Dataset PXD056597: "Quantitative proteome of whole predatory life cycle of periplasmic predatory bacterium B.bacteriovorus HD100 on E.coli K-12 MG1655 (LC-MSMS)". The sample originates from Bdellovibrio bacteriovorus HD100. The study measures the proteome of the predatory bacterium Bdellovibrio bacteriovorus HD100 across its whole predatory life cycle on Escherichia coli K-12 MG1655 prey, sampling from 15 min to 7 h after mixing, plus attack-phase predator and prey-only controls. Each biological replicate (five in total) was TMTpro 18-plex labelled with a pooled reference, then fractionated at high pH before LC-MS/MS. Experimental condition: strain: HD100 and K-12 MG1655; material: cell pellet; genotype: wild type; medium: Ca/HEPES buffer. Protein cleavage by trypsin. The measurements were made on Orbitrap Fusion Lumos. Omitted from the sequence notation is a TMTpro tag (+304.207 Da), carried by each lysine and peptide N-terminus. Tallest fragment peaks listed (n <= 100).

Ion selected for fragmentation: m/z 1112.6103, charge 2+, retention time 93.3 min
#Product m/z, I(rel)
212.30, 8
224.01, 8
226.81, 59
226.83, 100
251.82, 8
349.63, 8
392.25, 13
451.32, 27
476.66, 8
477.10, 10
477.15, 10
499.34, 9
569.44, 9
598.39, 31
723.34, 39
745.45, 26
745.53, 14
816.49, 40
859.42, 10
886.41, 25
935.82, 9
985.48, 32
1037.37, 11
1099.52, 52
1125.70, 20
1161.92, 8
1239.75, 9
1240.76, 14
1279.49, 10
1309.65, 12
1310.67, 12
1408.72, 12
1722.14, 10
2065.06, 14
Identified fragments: 451.32 [y1 +K]; 598.39 [y2 +F]; 745.45 [y3 +F]; 816.49 [y4 +A]; 1125.70 [y7 +PLV]; 1239.75 [y8 +N]; 392.25 [b1 +S]; 723.34 [b4 +SED]; 886.41 [b5 +Y]; 985.48 [b6 +V]; 1099.52 [b7 +N]; 1309.65 [b9 +PL]; 1408.72 [b10 +V]; 1240.76 [y8 isotope]
Possible sequences:
#1 SSEDYVNPLVAFFK | very high, 99%
Modifications: only the fixed ones; Calculated mass: 2223.2073 Da; Matched intensity: 51%; Protein match: DUF58 domain-containing protein (Bd2796, Q6MJI1); Residues: 273-286; Residues whose order the peaks leave open: S2-D4, P8-L9